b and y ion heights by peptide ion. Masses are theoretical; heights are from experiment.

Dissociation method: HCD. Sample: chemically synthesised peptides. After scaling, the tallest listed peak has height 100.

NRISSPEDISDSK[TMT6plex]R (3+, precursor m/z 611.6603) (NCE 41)
175.119 65 y1
271.151 29 b2
310.208 86 y3++
411.238 7 y5++
467.780 100 y6++
525.293 12 y7++
558.299 33 b5
589.814 4 y8++
619.409 9 y3
638.341 27 y9++
681.857 18 y10++
725.373 27 y11++
781.915 10 y12++
784.395 18 b7
899.422 80 b8
934.552 5 y6
1214.565 17 b11

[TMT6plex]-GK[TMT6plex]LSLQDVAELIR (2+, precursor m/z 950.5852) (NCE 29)
175.119 47 y1
287.192 5 b1
288.203 6 y2
401.287 23 y3
600.871 31 b7++
601.367 12 y5
644.450 18 b2
650.405 19 b8++
685.924 26 b9++
700.435 100 y6
750.445 64 b10++
757.534 12 b3
806.987 44 b11++
807.493 30 y12++
815.462 11 y7
844.566 6 b4
863.529 20 b12++
943.521 7 y8
957.650 5 b5
1056.605 5 y9
1085.708 7 b6
1143.637 19 y10
1200.735 78 b7
1256.721 15 y11
1299.804 7 b8
1370.841 7 b9
1499.883 16 b10
1612.967 9 b11
1613.979 7 y12
1726.052 19 b12

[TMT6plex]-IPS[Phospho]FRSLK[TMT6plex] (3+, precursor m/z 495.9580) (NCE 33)
245.184 3 y2++
288.700 1 y3++
343.254 65 b1
366.750 7 y4++
376.276 48 y1
440.284 100 y5++
455.741 2 b5++
489.360 20 y2
576.392 46 y3

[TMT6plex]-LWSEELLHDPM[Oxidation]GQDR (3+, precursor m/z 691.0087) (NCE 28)
175.119 17 y1
290.146 1 y2
343.254 6 b1
360.161 6 y6++
475.226 4 y4
486.204 40 y8++
529.334 4 b2
542.746 9 y9++
599.288 5 y10++
616.366 3 b3
619.343 22 b8++
622.261 2 y5
663.809 4 y11++
676.856 100 b9++
719.314 64 y6
745.408 12 b4
798.900 2 b11++
834.341 18 y7
864.886 1 y14++
874.451 27 b5
891.440 1 b13++
948.954 3 b14++
971.400 11 y8
987.535 27 b6
1084.484 2 y9
1100.619 22 b7
1352.705 1 b9

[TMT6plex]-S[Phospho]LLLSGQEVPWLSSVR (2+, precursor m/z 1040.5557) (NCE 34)
175.119 34 y1
274.187 5 y2
361.219 12 y3
397.169 35 b1
448.251 21 y4
510.253 8 b2
561.336 13 y5
623.337 50 b3
736.421 49 b4
844.468 100 y7
943.536 29 y8
1008.533 14 b7
1072.579 9 y9
1137.575 10 b8
1200.637 8 y10
1236.644 22 b9
1257.659 26 y11
1344.691 29 y12
1457.775 17 y13

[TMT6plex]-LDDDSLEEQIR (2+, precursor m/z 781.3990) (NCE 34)
175.119 93 y1
288.203 14 y2
343.254 41 b1
416.262 48 y3
458.281 70 b2
545.304 63 y4
573.308 73 b3
674.347 11 y5
688.335 92 b4
775.367 53 b5
787.431 10 y6
874.463 100 y7
888.451 46 b6
989.490 62 y8
1017.494 51 b7
1104.517 36 y9
1146.536 33 b8
1219.544 23 y10
1274.595 15 b9
1387.679 12 b10

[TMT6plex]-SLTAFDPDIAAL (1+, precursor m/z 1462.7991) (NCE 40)
132.102 1 y1
317.202 100 b1
430.286 69 b2
531.334 87 b3
602.371 38 b4
749.440 12 b5
864.466 38 b6
1076.546 10 b8

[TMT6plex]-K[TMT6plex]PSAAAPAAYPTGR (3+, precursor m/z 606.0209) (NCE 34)
175.119 12 y1
215.624 2 y4++
232.140 3 y2
294.218 40 b1++
333.188 2 y3
342.744 2 b2++
386.260 12 b3++
416.719 25 y8++
421.779 34 b4++
430.241 27 y4
452.238 2 y9++
457.297 85 b5++
492.816 100 b6++
541.342 6 b7++
576.861 35 b8++
587.428 21 b1
593.304 13 y5
612.379 46 b9++
615.317 2 y13++
664.341 16 y6
693.911 10 b10++
735.378 13 y7
832.431 44 y8
842.550 2 b4
903.468 7 y9
913.587 6 b5
974.505 5 y10
984.624 9 b6
1045.542 2 y11
1132.575 1 y12
1229.627 11 y13

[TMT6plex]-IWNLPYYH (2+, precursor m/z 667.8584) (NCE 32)
156.077 100 y1
319.140 34 y2
343.254 13 b1
482.203 2 y3
529.334 7 b2
579.256 16 y4
643.377 36 b3
692.340 1 y5
756.461 61 b4
806.383 1 y6
853.513 4 b5
992.462 1 y7
1016.577 26 b6
1179.640 11 b7

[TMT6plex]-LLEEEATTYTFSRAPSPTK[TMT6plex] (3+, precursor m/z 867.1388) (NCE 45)
287.692 4 y3++
343.254 100 b1
376.276 47 y1
456.338 42 b2
477.323 14 y2
493.303 1 y7++
536.819 1 y8++
574.376 59 y3
585.381 44 b3
610.353 1 y9++
660.877 1 y10++
661.408 19 y4
714.424 44 b4
742.409 1 y11++
758.461 37 y5
829.498 14 y6
843.466 51 b5
885.959 2 b13++
914.503 28 b6
921.478 1 b14++
985.599 1 y7
1008.018 1 y16++
1015.551 13 b7
1116.599 5 b8
1219.700 2 y9
1279.662 1 b9
1320.747 2 y10
1380.710 1 b10
1483.811 3 y11
1584.858 3 y12
1614.810 1 b12
1685.906 2 y13
1756.943 1 y14

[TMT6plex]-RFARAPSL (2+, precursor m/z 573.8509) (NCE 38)
132.102 14 y1
219.134 37 y2
316.187 78 y3
380.743 100 b4++
386.271 36 b1
387.224 17 y4
416.261 37 b5++
464.788 18 b6++
508.304 73 b7++
543.325 8 y5
604.377 13 b3
614.362 21 y6
760.478 7 b4
761.430 64 y7

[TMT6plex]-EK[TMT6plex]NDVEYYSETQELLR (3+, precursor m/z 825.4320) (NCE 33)
175.119 15 y1
288.203 3 y2
358.739 3 b2++
359.213 4 b1
401.287 7 y3
415.760 3 b3++
473.274 100 b4++
522.808 14 b5++
530.330 2 y4
587.329 55 b6++
658.388 3 y5
668.861 31 b7++
750.393 15 b8++
759.436 12 y6
793.909 9 b9++
858.430 11 b10++
888.479 7 y7
908.954 5 b11++
945.541 4 b4
972.983 4 b12++
975.511 21 y8
1037.505 7 b13++
1044.609 1 b5
1058.542 3 y15++
1094.047 1 b14++
1138.574 15 y9
1150.589 7 b15++
1173.652 6 b6
1301.637 11 y10
1336.715 1 b7
1430.680 6 y11
1529.748 10 y12

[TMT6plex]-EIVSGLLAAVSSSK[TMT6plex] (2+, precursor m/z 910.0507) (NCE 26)
359.213 40 b1
376.276 40 y1
463.308 32 y2
472.297 52 b2
550.340 35 y3
571.365 85 b3
637.372 90 y4
658.397 38 b4
715.419 19 b5
736.440 52 y5
807.477 72 y6
828.503 57 b6
878.514 100 y7
941.587 73 b7
991.599 53 y8
1012.624 69 b8
1083.661 51 b9
1104.683 14 y9
1161.704 35 y10
1182.729 61 b10
1248.736 62 y11
1269.762 22 b11
1347.804 38 y12
1356.794 6 b12
1443.826 8 b13
1460.889 25 y13

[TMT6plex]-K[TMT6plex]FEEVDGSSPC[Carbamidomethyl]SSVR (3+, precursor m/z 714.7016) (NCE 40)
175.119 51 y1
274.187 8 y2
294.218 16 b1++
353.171 8 y6++
361.219 6 y3
367.752 9 b2++
432.273 47 b3++
448.251 12 y4
496.794 68 b4++
546.329 16 b5++
587.428 9 b1
603.842 69 b6++
608.282 12 y5
632.353 30 b7++
675.869 28 b8++
705.335 36 y6
719.385 28 b9++
734.497 3 b2
792.367 15 y7
847.927 2 b11++
863.539 7 b3
879.399 10 y8
891.443 1 b12++
936.420 100 y9
984.493 9 b14++
1051.447 33 y10
1091.650 3 b5
1150.516 17 y11
1206.677 7 b6
1263.698 3 b7
1279.558 12 y12
1350.731 3 b8
1408.601 5 y13
1437.763 3 b9
1555.669 11 y14